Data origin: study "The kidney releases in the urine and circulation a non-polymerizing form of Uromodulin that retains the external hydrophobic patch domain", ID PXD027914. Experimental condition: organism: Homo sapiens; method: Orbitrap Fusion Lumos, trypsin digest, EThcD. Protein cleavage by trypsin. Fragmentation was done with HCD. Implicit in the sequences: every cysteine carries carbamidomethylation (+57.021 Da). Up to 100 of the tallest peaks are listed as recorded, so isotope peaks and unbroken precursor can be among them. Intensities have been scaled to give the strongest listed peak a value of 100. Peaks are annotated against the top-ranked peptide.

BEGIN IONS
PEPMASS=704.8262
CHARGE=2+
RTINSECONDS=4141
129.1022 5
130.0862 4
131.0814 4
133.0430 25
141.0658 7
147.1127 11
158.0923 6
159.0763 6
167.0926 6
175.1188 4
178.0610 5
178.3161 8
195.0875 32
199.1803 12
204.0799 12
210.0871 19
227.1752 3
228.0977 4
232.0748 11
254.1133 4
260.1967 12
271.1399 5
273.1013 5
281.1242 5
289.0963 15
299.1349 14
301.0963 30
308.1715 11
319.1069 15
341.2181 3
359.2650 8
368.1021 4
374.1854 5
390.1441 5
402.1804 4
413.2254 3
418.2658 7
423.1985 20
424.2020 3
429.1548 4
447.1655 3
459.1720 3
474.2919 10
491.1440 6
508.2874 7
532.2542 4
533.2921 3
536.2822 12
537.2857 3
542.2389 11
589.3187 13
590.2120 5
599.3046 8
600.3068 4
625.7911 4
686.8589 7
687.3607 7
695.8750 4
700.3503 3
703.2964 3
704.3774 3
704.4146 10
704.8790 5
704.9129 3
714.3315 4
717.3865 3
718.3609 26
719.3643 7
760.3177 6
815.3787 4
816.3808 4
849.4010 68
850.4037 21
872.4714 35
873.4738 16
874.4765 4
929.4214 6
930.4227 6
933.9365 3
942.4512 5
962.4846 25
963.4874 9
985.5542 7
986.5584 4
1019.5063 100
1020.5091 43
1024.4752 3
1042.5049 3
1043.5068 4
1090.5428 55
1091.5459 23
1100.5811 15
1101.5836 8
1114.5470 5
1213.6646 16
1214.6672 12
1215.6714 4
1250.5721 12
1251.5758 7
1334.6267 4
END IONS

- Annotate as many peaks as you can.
  147.1127 y1
260.1967 y2
359.2650 y3
474.2919 y4
589.3187 y5
718.3609 y6
849.4010 y7
962.4846 y8
1019.5063 y9
1090.5428 y10
1250.5721 y11
625.7911 y11^2
159.0763 b2
319.1069 b3
390.1441 b4
447.1655 b5
129.1022 y1-H2O
130.0862 y1-NH3
700.3503 y6-H2O
141.0658 b2-H2O
301.0963 b3-H2O
429.1548 b5-H2O
542.2389 b6-H2O
131.0814 a2
204.0799 int(CA-CO)
232.0748 int(CA)
289.0963 int(CAG)
402.1804 int(CAGL)
459.1720 int(EDDV)
491.1440 int(MEDD)
133.0430 C(cam) immonium
719.3643 y6 13C
850.4037 y7 13C
963.4874 y8 13C
1020.5091 y9 13C
1091.5459 y10 13C
1251.5758 y11 13C

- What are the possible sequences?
  - GTCAGLMEDDVLK (99%)